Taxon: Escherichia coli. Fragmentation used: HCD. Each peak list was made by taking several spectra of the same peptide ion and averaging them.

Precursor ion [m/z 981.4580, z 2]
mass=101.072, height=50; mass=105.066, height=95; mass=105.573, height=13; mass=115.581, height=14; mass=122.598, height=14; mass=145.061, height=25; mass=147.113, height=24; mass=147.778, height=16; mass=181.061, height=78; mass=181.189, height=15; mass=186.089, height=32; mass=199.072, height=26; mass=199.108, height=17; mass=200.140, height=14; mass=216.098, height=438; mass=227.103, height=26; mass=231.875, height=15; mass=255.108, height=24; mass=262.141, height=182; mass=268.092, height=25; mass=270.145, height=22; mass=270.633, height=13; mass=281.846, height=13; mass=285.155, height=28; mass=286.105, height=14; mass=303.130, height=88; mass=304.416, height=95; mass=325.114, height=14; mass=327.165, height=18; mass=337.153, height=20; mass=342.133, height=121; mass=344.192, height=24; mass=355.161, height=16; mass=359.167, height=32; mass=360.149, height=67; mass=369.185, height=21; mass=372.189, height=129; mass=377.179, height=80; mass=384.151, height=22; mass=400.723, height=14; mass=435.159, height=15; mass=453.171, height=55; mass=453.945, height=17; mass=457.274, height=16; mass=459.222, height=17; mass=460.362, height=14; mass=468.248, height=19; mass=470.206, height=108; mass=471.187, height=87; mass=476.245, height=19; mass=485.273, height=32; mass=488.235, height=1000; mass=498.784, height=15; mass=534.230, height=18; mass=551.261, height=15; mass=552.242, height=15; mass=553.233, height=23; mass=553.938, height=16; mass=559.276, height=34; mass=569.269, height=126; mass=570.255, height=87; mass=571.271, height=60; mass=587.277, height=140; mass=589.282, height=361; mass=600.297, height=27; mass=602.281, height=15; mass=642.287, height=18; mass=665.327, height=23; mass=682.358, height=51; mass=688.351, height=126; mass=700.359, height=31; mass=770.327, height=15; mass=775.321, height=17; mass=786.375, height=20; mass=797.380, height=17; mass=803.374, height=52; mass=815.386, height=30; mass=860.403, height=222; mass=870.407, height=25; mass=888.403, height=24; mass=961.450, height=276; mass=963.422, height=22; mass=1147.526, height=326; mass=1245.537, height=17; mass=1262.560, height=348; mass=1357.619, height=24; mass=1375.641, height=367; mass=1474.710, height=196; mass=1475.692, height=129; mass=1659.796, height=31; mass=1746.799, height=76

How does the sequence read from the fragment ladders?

The precursor, m/z 981.4580 with charge state 2+, has neutral mass 1960.901 Da.

Reading from the C-terminal end, the y series starts at water plus a proton (19.018):
y1 147.113: +128.095 = K
y2 262.141: +115.028 = D
y4 488.235: +226.094 = a gap (could be E + P, in either order)
y5 589.282: +101.047 = T
y6 688.351: +99.069 = V
y7 803.374: +115.023 = D
y8 860.403: +57.029 = G
y9 961.450: +101.047 = T
y10 1147.526: +186.076 = W
y11 1262.560: +115.034 = D
y12 1375.641: +113.081 = L/I
y ion 1659.796: +284.155 = a gap (could be Q + R, in either order)
Last y ion to whole peptide (MH+): 302.11 = residues not identified by this step

b series, reading in from the N-terminus, initial value a proton (1.007):
b2 216.098: +215.091 = a gap (could be N + T, or Q + S, in either order)
b3 303.130: +87.032 = S
b4 360.149: +57.019 = G
b6 587.277: +227.128 = a gap (could be A + R, or L/I + N, or Q + V, in either order)
b7 700.359: +113.082 = L/I
b8 815.386: +115.027 = D

That gives [215.091]SG[227.128]LDWTGDVT[226.094]DK; these steps do not settle the rest. Read L as L or I.

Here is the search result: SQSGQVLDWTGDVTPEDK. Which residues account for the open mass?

215.091 = SQ (calculated 215.091)
227.128 = QV (calculated 227.127)
226.094 = PE (calculated 226.095)
Total: 1960.901 Da calculated, 1960.901 Da from the precursor.

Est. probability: 99%
Labelled peaks: y1 at 147.113, y2 at 262.141, y4 at 488.235, y5 at 589.282, y6 at 688.351, y7 at 803.374, y8 at 860.403, y9 at 961.450, y10 at 1147.526, y11 at 1262.560, y12 at 1375.641, y15 at 1659.796, y16 at 1746.799, b2 at 216.098, b3 at 303.130, b4 at 360.149, b6 at 587.277, b7 at 700.359, b8 at 815.386, y5-H2O at 571.271, y11-NH3 at 1245.537, y12-H2O at 1357.619, b2-NH3 at 199.072, b3-NH3 at 286.105, b5-H2O at 470.206, b5-NH3 at 471.187, b6-H2O at 569.269, b6-NH3 at 570.255, b7-H2O at 682.358, b8-H2O at 797.380, a6 at 559.276, int. SG at 145.061, int. GQ at 186.089, int. TP at 199.108, int. PE at 227.103, int. GQV at 285.155, int. PED at 342.133, int. SGQV at 372.189, Q immonium at 101.072